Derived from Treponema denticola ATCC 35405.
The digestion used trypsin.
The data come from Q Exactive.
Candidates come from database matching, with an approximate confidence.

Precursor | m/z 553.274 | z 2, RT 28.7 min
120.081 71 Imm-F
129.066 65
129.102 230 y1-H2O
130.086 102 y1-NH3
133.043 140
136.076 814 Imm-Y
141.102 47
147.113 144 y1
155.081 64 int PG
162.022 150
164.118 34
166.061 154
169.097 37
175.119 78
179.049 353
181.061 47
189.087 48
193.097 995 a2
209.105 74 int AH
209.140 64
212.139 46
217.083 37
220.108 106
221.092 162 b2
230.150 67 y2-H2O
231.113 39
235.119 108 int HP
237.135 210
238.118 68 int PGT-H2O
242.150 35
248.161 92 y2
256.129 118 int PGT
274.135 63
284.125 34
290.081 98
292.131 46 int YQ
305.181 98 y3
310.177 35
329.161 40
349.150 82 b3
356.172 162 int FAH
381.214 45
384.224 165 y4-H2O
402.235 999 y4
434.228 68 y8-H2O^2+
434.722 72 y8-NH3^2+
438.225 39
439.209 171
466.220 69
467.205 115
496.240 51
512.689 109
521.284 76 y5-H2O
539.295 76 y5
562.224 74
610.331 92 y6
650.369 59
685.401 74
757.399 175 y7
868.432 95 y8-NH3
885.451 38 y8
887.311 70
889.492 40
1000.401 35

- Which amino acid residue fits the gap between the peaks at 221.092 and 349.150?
  The residue mass of glutamine (Q) is 128.059, which matches the gap of 128.058.

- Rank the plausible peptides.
  1. GYQFAHPGTK - 99%

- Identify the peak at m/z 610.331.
  Peak at m/z 610.331, assigned y6: the last 6 residues (AHPGTK), charge 1+.